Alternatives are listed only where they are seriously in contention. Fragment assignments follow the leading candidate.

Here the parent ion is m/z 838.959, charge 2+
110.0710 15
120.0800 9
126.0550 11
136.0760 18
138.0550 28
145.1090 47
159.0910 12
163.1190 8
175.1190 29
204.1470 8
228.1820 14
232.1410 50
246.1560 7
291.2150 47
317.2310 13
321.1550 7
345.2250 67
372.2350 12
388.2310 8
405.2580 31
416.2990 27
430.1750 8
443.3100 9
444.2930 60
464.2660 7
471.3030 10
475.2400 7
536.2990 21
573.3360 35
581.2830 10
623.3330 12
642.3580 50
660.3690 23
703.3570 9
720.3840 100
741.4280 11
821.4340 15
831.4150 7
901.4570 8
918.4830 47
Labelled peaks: 145.1090 (tag ion), 204.1470 (a1), 232.1410 (b1), 291.2150 (y1), 317.2310 (a2), 345.2250 (b2), 388.2310 (y2-NH3), 405.2580 (y2), 416.2990 (a3), 430.1750 (int PSMN), 444.2930 (b3), 536.2990 (y3), 573.3360 (b4), 623.3330 (y4), 642.3580 (b5-H2O), 660.3690 (b5), 703.3570 (y5-NH3), 720.3840 (y5), 741.4280 (b6-H2O), 821.4340 (y6), 901.4570 (y7-NH3), 918.4830 (y7)
Peptide: (itraq4)-SLVESVPTPSMNK(itraq4), secure
PTMs: an iTRAQ 4-plex tag on the N-terminus and an iTRAQ 4-plex tag on K13 | Molecular formula: C67[13C]6H125N17[15N]2O23S | Monoisotopic mass: 1675.9058 Da | Bond coverage: 12 of 12 | Species: Mus musculus

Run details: Source organism: Mus musculus. Sample details: material: sperm; itraq mix: Cmtm4 knockout and wild type. Peptides were generated by digestion with trypsin. Source instrument: Q Exactive.